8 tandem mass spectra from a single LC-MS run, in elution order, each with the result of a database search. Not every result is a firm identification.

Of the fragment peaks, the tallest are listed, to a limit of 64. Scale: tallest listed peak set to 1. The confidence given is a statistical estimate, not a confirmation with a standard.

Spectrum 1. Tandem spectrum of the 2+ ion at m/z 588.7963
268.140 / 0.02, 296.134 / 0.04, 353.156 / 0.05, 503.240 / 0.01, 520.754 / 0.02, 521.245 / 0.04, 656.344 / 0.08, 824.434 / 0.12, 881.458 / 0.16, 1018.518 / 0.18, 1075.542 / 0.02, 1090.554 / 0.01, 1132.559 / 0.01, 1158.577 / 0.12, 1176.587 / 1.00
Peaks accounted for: y8 = 656.344; y10 +PA = 824.434; y11 +G = 881.458; y12 +H = 1018.518; y13 +G = 1075.542; b3 +TGH = 296.134; b4 +G = 353.156; b6 +PA = 521.245; b6-H2O = 503.240; a3 = 268.140; parent = 1176.587
Best match: TGHGPAPAGGGAAR, very likely, 90%
Intensity explained: 91%; Bonds covered: 5 of 13; Protein: Cold shock protein (cspC, D9HP82); Species: Caulobacter vibrioides; Measured neutral mass: 1175.578 Da; Specificity: one end was not made by the enzyme; Order taken from the database: P5-A6, P7-R14

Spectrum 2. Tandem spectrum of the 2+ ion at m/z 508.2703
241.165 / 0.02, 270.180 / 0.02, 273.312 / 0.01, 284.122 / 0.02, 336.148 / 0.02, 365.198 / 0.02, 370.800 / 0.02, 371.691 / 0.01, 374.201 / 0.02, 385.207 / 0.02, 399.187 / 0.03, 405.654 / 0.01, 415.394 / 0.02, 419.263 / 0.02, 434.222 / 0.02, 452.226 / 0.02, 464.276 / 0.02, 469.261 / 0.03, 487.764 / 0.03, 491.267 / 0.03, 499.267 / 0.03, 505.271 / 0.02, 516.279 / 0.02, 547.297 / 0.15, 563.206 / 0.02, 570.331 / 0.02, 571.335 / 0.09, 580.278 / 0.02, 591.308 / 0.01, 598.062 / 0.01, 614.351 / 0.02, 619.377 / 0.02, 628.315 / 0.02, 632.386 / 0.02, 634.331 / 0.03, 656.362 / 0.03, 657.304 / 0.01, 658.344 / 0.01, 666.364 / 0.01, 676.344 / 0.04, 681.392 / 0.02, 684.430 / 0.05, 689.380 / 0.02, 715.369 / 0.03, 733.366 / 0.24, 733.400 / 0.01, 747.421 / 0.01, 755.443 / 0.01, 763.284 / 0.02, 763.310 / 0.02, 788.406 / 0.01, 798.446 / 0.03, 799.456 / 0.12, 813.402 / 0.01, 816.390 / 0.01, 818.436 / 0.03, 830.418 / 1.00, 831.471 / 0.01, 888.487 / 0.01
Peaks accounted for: y3 +VC[+57.0215]R = 434.222; y4 +I = 547.297; y5 +E = 676.344; y6 +G = 733.366; y7 +P = 830.418; b7 = 681.392; parent-H2O++ = 499.267; internal-PGE = 284.122
Best match: GKPGEIVC[+57.0215]R, near certain, 99%
Intensity explained: 57%; Bonds covered: 6 of 8; Protein: TonB-dependent outer membrane receptor ChvT (chvT, A0A0H3CCA6); Species: Caulobacter vibrioides; Measured neutral mass: 1014.526 Da; Specificity: one end was not made by the enzyme; Order taken from the database: G1-K2, C8-R9

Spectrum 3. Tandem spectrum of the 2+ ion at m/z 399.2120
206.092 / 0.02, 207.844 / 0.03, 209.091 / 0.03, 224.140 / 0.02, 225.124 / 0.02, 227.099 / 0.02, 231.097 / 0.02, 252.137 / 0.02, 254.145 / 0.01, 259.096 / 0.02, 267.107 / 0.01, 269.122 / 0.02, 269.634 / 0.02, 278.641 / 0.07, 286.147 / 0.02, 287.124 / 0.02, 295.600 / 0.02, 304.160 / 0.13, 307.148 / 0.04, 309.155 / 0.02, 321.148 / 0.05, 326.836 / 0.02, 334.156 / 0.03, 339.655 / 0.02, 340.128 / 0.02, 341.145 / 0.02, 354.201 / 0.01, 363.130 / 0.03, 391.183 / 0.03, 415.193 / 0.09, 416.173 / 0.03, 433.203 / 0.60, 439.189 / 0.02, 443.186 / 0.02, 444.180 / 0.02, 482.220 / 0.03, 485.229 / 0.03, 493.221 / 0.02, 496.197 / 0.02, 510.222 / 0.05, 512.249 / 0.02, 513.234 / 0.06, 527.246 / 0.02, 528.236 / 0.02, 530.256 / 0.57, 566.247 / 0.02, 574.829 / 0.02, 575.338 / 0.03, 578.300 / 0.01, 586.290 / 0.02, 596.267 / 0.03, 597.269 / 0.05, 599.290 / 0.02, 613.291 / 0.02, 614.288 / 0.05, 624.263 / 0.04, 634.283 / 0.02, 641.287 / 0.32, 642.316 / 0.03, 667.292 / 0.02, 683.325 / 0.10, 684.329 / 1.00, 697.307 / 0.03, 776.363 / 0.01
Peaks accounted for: y2 +ER = 304.160; y3 +E = 433.203; y4 +P = 530.256; y5 +T[-18.0106] = 613.291; y5++ = 307.148; y6 +A = 684.329; y2-H2O = 286.147; y3-H2O = 415.193; y3-NH3 = 416.173; y4-H2O = 512.249; y4-NH3 = 513.234; y5-NH3 = 596.267; y6-NH3++ = 334.156
Best match: IAT[-18.0106]PEER, very likely, 90%
Intensity explained: 62%; Bonds covered: 5 of 6; Protein: Aspartyl/glutamyl-tRNA(Asn/Gln) amidotransferase subunit C (gatC, B8GZJ6); Species: Caulobacter vibrioides; Measured neutral mass: 796.409 Da; Order taken from the database: E6-R7

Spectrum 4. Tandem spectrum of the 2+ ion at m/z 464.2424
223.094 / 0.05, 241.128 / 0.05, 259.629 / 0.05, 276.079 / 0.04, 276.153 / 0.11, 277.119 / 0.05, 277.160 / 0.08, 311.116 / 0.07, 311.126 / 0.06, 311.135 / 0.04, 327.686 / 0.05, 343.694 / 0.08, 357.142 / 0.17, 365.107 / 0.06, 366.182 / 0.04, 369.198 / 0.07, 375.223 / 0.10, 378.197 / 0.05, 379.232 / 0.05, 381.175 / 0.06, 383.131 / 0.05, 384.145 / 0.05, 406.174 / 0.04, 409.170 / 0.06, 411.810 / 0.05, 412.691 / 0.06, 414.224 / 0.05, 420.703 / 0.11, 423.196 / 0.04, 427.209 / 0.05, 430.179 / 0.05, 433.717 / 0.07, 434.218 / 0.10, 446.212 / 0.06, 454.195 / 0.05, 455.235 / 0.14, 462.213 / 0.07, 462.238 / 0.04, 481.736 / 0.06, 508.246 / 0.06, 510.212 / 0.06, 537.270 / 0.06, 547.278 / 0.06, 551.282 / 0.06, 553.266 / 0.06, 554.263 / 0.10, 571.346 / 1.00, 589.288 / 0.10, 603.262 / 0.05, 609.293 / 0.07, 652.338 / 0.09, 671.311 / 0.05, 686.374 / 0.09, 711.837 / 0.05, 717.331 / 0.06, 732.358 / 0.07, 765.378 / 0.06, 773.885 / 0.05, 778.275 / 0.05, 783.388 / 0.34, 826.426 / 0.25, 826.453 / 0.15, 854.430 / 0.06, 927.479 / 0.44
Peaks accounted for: y2 +EK = 276.153; y3 +V = 375.223; y5 +PV = 571.346; y6 +D = 686.374; y6++ = 343.694; y7++ +S[-18.0106] = 378.197; y8 +A = 826.426; b4 = 357.142; b5 +P = 454.195; b6 +V = 553.266; b7 +V = 652.338; y7-H2O++ = 369.198; parent-H2O++ = 455.235; parent = 927.479; internal-S[-18.0106]DPV = 381.175
Best match: TAS[-18.0106]DPVVEK, likely, 70%; or T[-18.0106]ASDPVVEK, long shot, 15%
Positional isomers that this scan does not fully resolve.
Protein: Chaperone protein DnaK (dnaK, P20442); Species: Caulobacter vibrioides; Measured neutral mass: 926.470 Da

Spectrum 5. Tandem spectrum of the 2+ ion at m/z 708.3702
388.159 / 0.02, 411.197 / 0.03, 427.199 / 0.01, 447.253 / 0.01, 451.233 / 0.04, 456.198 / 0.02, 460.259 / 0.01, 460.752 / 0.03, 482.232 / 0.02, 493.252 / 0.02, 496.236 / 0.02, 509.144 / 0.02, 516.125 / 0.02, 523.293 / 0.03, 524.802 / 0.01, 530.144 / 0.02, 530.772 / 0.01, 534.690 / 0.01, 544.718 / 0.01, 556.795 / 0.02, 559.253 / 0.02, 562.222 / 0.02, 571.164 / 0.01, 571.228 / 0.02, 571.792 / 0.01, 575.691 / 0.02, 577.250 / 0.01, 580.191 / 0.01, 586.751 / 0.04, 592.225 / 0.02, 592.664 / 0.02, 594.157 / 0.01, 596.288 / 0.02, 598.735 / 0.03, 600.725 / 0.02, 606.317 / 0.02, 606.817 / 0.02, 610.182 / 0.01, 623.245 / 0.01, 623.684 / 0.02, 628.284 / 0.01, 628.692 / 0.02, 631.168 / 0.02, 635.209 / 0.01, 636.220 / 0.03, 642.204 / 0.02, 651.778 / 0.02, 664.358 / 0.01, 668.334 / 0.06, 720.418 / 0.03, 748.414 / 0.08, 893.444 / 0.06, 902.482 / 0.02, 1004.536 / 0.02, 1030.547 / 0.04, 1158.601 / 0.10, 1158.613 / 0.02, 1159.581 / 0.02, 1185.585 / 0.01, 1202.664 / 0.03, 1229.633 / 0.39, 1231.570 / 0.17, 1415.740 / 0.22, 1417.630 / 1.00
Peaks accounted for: y7 = 668.334; y9 +PQ = 893.444; b5 = 523.293; b7 +PQ = 748.414; b9 +PG = 902.482; b10 +Q = 1030.547; b11 +Q = 1158.601; b12 +A = 1229.633; b12-H2O++ = 606.317; b12-NH3++ = 606.817; a7 = 720.418; parent = 1415.740; internal-QPGQ = 411.197; internal-PGQQA = 482.232
Best match: RPAPTPQPGQQAPA, likely, 70%
Measured neutral mass: 1414.726 Da

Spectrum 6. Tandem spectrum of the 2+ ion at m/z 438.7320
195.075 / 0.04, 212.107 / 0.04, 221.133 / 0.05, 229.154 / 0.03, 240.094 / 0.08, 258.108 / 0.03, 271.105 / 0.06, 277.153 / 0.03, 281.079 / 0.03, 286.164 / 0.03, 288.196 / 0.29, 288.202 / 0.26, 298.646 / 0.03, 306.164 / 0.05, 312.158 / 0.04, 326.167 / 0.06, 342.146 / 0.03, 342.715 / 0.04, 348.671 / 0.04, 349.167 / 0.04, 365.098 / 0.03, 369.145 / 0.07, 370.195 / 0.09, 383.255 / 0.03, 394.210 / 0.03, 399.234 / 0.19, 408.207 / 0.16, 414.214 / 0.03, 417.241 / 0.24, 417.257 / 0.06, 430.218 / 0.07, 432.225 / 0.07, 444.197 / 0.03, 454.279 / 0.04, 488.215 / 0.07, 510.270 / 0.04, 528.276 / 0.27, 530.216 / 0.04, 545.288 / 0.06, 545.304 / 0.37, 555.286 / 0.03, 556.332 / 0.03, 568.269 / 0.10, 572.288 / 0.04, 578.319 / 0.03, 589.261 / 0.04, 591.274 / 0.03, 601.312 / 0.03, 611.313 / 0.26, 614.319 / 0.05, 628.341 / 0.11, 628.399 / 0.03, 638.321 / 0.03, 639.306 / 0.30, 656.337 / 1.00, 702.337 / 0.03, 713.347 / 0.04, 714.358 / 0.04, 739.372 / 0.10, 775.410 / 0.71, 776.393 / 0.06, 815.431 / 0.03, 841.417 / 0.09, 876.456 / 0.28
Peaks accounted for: y2 +IR = 288.202; y3 +E = 417.241; y4 +Q = 545.304; y5 +T[-18.0106] = 628.341; y6 +F = 775.410; b5 = 589.261; y3-H2O = 399.234; y4-NH3 = 528.276; y5-NH3 = 611.313; y5-NH3++ = 306.164; parent-NH3++ = 430.218; parent = 876.456; internal-FT[-18.0106]QE = 488.215
Best match: TFT[-18.0106]QEIR, likely, 80%; or TFT[-18.0106]QELR, long shot, 10%
I/L variants: identical fragment masses.
Measured neutral mass: 875.449 Da

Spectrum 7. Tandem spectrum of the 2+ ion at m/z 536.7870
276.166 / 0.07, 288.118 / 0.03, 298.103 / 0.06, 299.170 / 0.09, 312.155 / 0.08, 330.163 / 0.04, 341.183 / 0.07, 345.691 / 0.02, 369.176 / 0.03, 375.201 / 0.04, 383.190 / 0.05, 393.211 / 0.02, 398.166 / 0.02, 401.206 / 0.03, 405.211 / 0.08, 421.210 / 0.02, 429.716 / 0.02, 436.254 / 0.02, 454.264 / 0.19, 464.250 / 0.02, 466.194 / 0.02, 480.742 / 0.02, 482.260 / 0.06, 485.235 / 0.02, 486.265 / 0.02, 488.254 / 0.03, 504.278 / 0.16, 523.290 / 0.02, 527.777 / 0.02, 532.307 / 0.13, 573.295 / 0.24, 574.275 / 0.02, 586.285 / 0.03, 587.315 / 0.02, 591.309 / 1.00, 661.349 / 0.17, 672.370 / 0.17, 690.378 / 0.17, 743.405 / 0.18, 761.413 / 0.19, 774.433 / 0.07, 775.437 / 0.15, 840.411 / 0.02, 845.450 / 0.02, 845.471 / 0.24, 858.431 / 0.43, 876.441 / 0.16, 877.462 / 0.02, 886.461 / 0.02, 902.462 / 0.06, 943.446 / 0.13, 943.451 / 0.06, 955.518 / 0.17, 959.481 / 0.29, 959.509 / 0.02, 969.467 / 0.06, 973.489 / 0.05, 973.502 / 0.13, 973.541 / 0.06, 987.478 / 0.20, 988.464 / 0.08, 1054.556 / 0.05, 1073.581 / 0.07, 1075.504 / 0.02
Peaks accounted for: y2 +TR = 276.166; y3 +E = 405.211; y4 +V = 504.278; y5 +S = 591.309; y6 +V = 690.378; y6++ = 345.691; y7 +A = 761.413; y8 +D[-18.0106] = 858.431; y8++ = 429.716; y9 +T = 959.481; b3 +LTD[-18.0106] = 312.155; b4 +A = 383.190; b5 +V = 482.260; y4-H2O = 486.265; y5-H2O = 573.295; y5-NH3 = 574.275; y6-H2O = 672.370; y7-H2O = 743.405; y8-H2O = 840.411; y8-NH3++ = 421.210; b5-H2O = 464.250; a5 = 454.264; parent-H2O++ = 527.777; internal-VET = 330.163; internal-TD[-18.0106]AV = 369.176
Best match: LTD[-18.0106]AVSVETR, likely, 70%; or LT[-18.0106]DAVSVETR, long shot, 10%
Positional isomers that this scan does not fully resolve.
Measured neutral mass: 1071.559 Da

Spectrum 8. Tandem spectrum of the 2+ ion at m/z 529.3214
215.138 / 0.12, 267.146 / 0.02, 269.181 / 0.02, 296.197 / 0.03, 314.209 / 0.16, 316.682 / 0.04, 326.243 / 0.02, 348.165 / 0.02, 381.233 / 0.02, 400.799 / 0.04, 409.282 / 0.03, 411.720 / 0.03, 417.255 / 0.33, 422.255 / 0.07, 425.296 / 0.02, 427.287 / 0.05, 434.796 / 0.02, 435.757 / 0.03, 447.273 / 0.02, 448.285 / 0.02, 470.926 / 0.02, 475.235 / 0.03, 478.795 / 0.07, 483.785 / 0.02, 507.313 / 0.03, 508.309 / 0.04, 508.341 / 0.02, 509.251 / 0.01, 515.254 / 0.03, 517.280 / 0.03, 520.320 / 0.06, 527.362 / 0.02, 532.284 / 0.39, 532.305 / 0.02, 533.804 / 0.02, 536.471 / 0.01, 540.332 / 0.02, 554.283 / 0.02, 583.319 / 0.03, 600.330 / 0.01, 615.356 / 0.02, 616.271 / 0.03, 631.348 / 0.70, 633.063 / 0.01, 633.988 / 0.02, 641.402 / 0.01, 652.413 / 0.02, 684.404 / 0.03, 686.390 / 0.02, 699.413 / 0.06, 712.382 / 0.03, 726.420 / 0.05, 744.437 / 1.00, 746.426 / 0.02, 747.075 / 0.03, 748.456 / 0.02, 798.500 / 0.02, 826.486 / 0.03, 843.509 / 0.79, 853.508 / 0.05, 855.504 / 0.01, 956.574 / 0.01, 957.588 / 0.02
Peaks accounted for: y3 +GK[+57.0215]R = 417.255; y4 +D = 532.284; y5 +V = 631.348; y6 +L = 744.437; y7 +V = 843.509; y7++ = 422.255; y8 +L = 956.574; y8++ = 478.795; b2 +TL = 215.138; b3 +V = 314.209; b4 +L = 427.287; y4-NH3 = 515.254; y6-H2O = 726.420; y7-NH3 = 826.486; b3-H2O = 296.197; b4-H2O = 409.282; b5-H2O = 508.341; parent-H2O++ = 520.320; internal-LVL = 326.243
Best match: TLVLVDGK[+57.0215]R, likely, 70%
Measured neutral mass: 1056.628 Da

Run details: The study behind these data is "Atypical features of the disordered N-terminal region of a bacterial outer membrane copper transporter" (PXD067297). Source species: Caulobacter vibrioides NA1000. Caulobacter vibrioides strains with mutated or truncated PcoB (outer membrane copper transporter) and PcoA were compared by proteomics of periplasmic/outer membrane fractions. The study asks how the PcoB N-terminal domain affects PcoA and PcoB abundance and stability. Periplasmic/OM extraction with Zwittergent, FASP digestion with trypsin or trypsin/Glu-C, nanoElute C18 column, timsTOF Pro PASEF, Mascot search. Proteolysis: trypsin. Instrument for these spectra: timsTOF Pro.